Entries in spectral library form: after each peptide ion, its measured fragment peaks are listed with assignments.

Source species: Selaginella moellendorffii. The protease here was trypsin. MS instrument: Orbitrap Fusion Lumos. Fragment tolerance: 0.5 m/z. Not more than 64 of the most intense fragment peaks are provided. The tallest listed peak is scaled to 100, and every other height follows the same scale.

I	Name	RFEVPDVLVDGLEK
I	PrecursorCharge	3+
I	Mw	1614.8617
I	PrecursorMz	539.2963
#Mass	Int. (%)	label
300.0	8.1
387.5	34.1	y7++
422.4	11.1	b7++
430.2	8.5
440.0	8.0
446.6	8.7
457.0	11.6
478.9	19.8	b8++
479.7	21.6
482.2	14.9
486.5	10.3
494.7	12.4	y9++
498.4	13.1
503.2	9.9
504.0	21.4
504.6	8.9
505.6	21.0
506.3	35.8
507.4	22.9
508.3	17.9
513.0	11.7
518.1	14.9
519.1	9.0
520.1	12.3
521.2	73.0
522.3	83.0
523.2	64.5
524.5	27.8
526.9	21.7
528.1	61.9
529.1	8.5
530.2	100.0
531.0	90.0
531.8	16.7
532.8	24.3
533.6	12.3
557.0	12.5
561.4	23.6	y5
575.1	8.2
591.9	9.8
619.7	8.9
631.0	9.6
648.8	9.7
650.2	15.2
660.6	37.1	y6
661.5	17.1	y6 iso1
663.2	9.5
664.5	8.8
665.7	13.3
670.9	10.5
671.8	12.3
682.6	13.8
685.7	7.9
702.1	15.2
713.6	10.8
728.2	9.7
735.9	11.4
744.5	18.5	b6
748.8	8.2
773.7	14.2	y7
798.7	10.7
802.7	8.9
843.6	27.2	b7
844.7	13.1	b7 iso1
$$$$
Probability correct: 95%

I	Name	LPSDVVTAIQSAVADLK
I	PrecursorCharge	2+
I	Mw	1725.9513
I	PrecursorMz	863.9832
#Mass	Int. (%)	label
498.4	16.6
583.2	24.2
611.6	19.6	b6
699.8	11.5
703.6	33.8	y7
712.8	16.1	b7
719.2	13.6
737.7	15.7
741.4	22.9
756.7	16.5
765.5	28.4	b8-H2O
766.9	11.9
772.8	17.1
783.6	35.3	b8
784.7	16.8	b8 iso1
789.2	26.4
790.2	11.5
799.3	14.0
807.9	22.8	y16++
810.4	12.6
814.5	15.8
827.7	24.6
828.9	26.1
831.6	50.0	y8
832.5	22.8	y8 iso1
833.6	20.2
837.3	19.2
843.5	19.7
844.5	12.9
845.6	29.1
846.6	64.4
849.8	22.6
852.2	27.9
852.9	20.1
854.5	27.4
855.4	30.2	precursor-H2O++
909.7	15.5
910.5	19.6
921.9	22.1
933.2	19.2
936.1	15.4
944.7	84.3	y9
945.8	20.9	y9 iso1
966.0	17.1
982.3	15.2
987.6	15.0
997.5	18.8
1006.3	19.4
1009.9	15.4
1015.8	41.5	y10
1016.9	35.9
1024.8	26.5	b10
1074.5	12.8
1108.8	16.2
1116.9	100.0	y11
1117.9	36.0	y11 iso1
1130.3	13.7
1136.6	14.6
1183.3	42.1
1216.0	82.4	y12
1216.9	42.9	y12 iso1
1315.1	17.9	y13
1468.2	13.1
1517.1	16.9	y15
$$$$
Probability correct: 99%

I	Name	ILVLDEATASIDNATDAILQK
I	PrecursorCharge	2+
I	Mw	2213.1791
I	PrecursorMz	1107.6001
#Mass	Int. (%)	label
388.4	15.4	y3
788.7	24.3	y7
859.5	16.5	y8
908.8	26.2	b9-H2O
926.8	20.0	b9
973.7	22.9	y9
987.2	15.2
988.8	15.5
995.7	19.5	b10-H2O
996.6	28.8
1002.7	18.5
1009.8	14.6
1013.6	20.2
1021.7	26.9
1055.5	16.3
1059.0	22.3
1063.8	23.6
1066.8	15.8
1070.9	20.5
1072.5	18.8
1074.0	18.3
1075.2	17.4
1076.6	14.9
1078.3	15.2
1081.0	28.1
1082.1	18.5
1084.5	33.9
1085.7	25.9
1086.3	27.3
1087.2	38.6
1088.8	100.0	y10
1089.9	81.3	y10 iso1
1090.9	63.3
1091.9	24.0
1093.2	14.7
1094.2	26.5
1131.7	25.3
1201.9	18.9	y11
1202.9	26.6
1212.1	93.4
1212.7	24.4
1213.5	36.8
1217.9	16.8
1267.9	22.0
1289.0	78.5	y12
1290.0	61.4	y12 iso1
1290.9	16.0
1292.3	14.9
1302.7	25.4
1303.7	17.0
1345.1	20.2
1348.2	14.6
1360.0	32.9	y13
1440.8	17.0
1448.0	19.0
1461.1	16.9	y14
1462.0	23.2
1531.9	15.7	y15
1533.0	14.9	y15 iso1
1584.2	49.8
1585.1	45.3
1586.1	16.3
1827.1	18.1	b18
1828.3	16.7	b18 iso1
$$$$
Probability correct: 99%